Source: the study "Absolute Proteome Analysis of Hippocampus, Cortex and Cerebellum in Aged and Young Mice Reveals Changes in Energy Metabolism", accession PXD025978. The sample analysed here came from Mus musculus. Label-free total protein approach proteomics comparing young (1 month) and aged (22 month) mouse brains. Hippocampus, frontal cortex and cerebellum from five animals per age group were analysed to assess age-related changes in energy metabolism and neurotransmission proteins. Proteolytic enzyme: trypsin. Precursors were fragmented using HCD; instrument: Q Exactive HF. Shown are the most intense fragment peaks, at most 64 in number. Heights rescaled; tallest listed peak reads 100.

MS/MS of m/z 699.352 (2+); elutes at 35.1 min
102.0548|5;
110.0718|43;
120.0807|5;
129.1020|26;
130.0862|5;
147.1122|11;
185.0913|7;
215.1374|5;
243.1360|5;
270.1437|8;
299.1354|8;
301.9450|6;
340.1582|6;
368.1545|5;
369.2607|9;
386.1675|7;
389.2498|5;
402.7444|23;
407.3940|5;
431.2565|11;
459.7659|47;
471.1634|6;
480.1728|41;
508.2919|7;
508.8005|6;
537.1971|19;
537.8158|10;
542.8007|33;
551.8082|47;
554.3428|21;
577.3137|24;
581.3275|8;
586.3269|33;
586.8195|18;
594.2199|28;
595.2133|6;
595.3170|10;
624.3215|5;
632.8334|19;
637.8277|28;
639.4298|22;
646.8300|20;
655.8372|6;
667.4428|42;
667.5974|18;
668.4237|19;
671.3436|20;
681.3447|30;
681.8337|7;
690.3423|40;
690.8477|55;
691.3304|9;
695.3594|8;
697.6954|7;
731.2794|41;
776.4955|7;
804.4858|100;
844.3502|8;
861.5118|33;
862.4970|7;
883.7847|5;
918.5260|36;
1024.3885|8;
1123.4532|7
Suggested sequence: RVLGQLHGGPSSCS (99%)
PTMs: none | Molecular formula: C57H96N20O19S | Calculated mass: 1396.6881 Da | Explained intensity: 65% | Measured neutral mass: 1396.689 Da | Peptide ends: one end was not made by the enzyme | Order not fixed by the main ion series: R1-L3, G4-Q5
Peak identities: imm H (110.0718), int. PS (185.0913), int. GGPS (299.1354), b3 (369.2607), b7++ (402.7444), b8++ (431.2565), b9++ (459.7659), y5 (480.1728), b10++ (508.2919), y6 (537.1971), b11-H2O++ (542.8007), b11++ (551.8082), b5 (554.3428), b12-H2O++ (586.3269), b12-NH3++ (586.8195), y7 (594.2199), b12++ (595.3170), b13-H2O++ (637.8277), b13++ (646.8300), prec-H2O++ (690.3423), prec-NH3++ (690.8477), y8 (731.2794), b7 (804.4858), y9 (844.3502), b8 (861.5118), b9 (918.5260)